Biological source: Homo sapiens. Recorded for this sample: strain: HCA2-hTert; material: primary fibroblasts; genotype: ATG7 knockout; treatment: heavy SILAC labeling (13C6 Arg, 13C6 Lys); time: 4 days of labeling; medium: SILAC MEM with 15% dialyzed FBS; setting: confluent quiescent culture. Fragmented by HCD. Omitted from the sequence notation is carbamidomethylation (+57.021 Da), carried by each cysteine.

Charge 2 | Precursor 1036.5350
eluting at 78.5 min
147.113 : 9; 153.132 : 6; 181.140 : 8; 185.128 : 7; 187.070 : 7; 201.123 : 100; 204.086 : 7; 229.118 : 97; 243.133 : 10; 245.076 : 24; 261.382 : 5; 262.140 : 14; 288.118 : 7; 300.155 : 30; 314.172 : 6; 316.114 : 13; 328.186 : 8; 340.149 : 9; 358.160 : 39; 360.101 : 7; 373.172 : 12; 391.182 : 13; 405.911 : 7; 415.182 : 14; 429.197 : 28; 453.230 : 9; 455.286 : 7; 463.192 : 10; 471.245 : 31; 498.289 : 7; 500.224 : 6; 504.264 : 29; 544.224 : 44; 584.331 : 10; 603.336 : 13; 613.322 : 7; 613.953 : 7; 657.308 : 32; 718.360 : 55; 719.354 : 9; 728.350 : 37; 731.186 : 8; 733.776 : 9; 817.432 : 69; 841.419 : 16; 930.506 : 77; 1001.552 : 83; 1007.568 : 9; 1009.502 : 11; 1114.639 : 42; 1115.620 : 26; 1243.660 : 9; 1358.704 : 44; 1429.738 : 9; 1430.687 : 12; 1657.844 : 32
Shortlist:
* (ac)-LMKDLADELALVDVIEDK, likely
* LMK(ac)DLADELALVDVIEDK, unlikely
The fragments leave the site open.
Measured neutral mass: 2071.055 Da
Peak annotations (top candidate): [(201.123, "internal-DL-CO"), (229.118, "internal-DL"), (1001.552, "y9+"), (930.506, "y8+"), (817.432, "y7+"), (718.360, "y6+"), (1358.704, "y12+"), (1114.639, "y10+"), (358.160, "internal-DEL"), (1657.844, "y15+"), (300.155, "internal-DLA"), (504.264, "y4+"), (429.197, "internal-LADE"), (245.076, "internal-DE"), (262.140, "y2+"), (415.182, "internal-DLAD"), (316.114, "internal-ADE"), (391.182, "y3+"), (603.336, "y5+"), (373.172, "y3-H2O+"), (243.133, "internal-EL"), (1243.660, "y11+"), (340.149, "internal-DEL-H2O"), (1429.738, "y13+"), (147.113, "y1+"), (328.186, "internal-LVD"), (187.070, "internal-AD"), (185.128, "internal-LA"), (314.172, "internal-ELA")]